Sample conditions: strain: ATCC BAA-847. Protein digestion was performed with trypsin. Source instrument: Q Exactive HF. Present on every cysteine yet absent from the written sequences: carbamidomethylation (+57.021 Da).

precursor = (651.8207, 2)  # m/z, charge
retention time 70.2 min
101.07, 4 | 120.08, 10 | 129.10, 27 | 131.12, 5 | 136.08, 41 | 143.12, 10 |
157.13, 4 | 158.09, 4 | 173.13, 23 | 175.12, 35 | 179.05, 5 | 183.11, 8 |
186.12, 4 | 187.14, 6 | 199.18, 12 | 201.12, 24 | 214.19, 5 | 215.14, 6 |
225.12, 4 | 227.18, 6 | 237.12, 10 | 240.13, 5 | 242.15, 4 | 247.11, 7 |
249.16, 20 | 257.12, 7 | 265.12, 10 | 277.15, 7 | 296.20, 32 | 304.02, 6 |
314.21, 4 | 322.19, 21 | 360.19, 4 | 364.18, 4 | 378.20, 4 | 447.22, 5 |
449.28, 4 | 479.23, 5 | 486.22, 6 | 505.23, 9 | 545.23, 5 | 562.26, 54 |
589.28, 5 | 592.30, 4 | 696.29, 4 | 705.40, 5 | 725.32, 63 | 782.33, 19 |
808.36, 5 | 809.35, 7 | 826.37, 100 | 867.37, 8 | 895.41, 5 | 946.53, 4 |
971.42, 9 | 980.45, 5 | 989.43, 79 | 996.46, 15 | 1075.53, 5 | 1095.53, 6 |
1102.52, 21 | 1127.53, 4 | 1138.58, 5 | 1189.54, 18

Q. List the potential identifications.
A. LSLYTYGSQDR [very high, 99%]

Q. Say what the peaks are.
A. [(101.07, "immonium Q"), (136.08, "immonium Y"), (158.09, "y1-NH3"), (173.13, "a2"), (175.12, "y1"), (183.11, "b2-H2O"), (201.12, "b2"), (237.12, "internal-YT-CO"), (247.11, "internal-YT-H2O"), (249.16, "internal-LY-CO"), (265.12, "internal-YT"), (277.15, "internal-LY"), (296.20, "b3-H2O"), (314.21, "b3"), (360.19, "internal-LYT-H2O"), (364.18, "internal-SLY"), (378.20, "internal-LYT"), (486.22, "y8-H2O²⁺"), (505.23, "y4"), (545.23, "y5-NH3"), (562.26, "y5"), (725.32, "y6"), (808.36, "y7-H2O"), (809.35, "y7-NH3"), (826.37, "y7"), (971.42, "y8-H2O"), (989.43, "y8"), (996.46, "b9-NH3"), (1102.52, "y9"), (1189.54, "y10")]
Probable second peptide in the scan: AANVQIIIAM(ox)NK (2+), giving b3 257.12, y4 479.23, y6 705.40, y8 946.53